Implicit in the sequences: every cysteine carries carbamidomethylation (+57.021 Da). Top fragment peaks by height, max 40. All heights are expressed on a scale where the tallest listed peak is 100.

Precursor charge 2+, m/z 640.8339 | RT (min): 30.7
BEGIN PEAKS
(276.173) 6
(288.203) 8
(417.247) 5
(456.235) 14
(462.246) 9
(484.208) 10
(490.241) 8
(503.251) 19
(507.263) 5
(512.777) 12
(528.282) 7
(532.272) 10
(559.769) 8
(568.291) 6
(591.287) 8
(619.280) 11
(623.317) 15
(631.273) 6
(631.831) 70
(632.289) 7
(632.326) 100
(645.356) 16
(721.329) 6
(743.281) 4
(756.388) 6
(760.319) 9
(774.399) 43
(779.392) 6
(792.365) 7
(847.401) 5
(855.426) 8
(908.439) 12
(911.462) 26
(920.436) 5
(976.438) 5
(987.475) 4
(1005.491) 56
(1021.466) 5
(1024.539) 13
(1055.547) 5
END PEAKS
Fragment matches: y2 +LR 288.20, y3 +E 417.25, y4 +D 532.27, y5 +L 645.36, y6 +E 774.40, y7 +H 911.46, y7++ 456.24, y8 +L 1024.54, y8++ 512.78, b4 507.26, y6-H2O 756.39, y9-NH3++ 568.29, b4-NH3 490.24, b5-NH3 619.28, b7-NH3 847.40, b8-NH3 976.44, precursor-H2O++ 631.83, precursor-NH3++ 632.33
Proposed peptides:
#1 QQLHELDELR 99%
Monoisotopic mass: 1279.6521 Da; Intensity explained: 62%; Backbone bonds with an ion: 7 of 9; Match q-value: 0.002; Order taken from the database: L9-R10

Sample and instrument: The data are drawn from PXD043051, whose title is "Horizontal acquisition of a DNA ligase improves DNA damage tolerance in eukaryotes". Species: Adineta vaga. Recorded for this sample: material: whole animal soluble protein extract. The proteins underwent trypsin digestion. MS instrument: timsTOF Pro.